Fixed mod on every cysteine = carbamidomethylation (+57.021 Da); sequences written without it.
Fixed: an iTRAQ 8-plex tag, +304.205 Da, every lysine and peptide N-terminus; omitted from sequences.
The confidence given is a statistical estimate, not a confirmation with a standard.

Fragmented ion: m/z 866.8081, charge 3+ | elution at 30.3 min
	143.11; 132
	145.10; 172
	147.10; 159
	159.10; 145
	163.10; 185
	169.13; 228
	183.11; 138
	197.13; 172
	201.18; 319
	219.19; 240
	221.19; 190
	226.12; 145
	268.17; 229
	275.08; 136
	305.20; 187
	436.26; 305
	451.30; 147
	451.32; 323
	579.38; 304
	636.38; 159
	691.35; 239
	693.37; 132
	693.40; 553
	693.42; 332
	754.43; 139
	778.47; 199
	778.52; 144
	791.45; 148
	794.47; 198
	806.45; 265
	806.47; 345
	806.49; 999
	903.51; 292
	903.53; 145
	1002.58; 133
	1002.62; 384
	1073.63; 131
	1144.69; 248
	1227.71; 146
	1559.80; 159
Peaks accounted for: 451.32: y1 +K | 579.38: y3 +GA | 794.47: y5 +NT | 436.26: b1 +M | 636.38: b3 +SL | 693.40: b4 +G | 806.47: b5 +L | 903.53: b6 +P | 1002.58: b7 +V | 1073.63: b8 +A | 1144.69: b9 +A | 1227.71: b10-H2O | 268.17: GLP internal
Likeliest peptide: MSLGLPVAATVNCADNTGAK
Est. probability: 0.99
Other contenders: none close
Modifications: only the fixed ones
Theoretical neutral mass: 2597.3767 Da
Precursor error: +9.9 ppm
Bonds covered: 11 of 19
Precursor neutral mass: 2597.402 Da
Residues the ladder does not order: S2-L3, T10-D15, N16-T17, G18-A19

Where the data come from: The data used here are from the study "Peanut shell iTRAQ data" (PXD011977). The sample originates from Arachis hypogaea. The protease here was trypsin. Tandem mass spectra were obtained on TripleTOF 5600.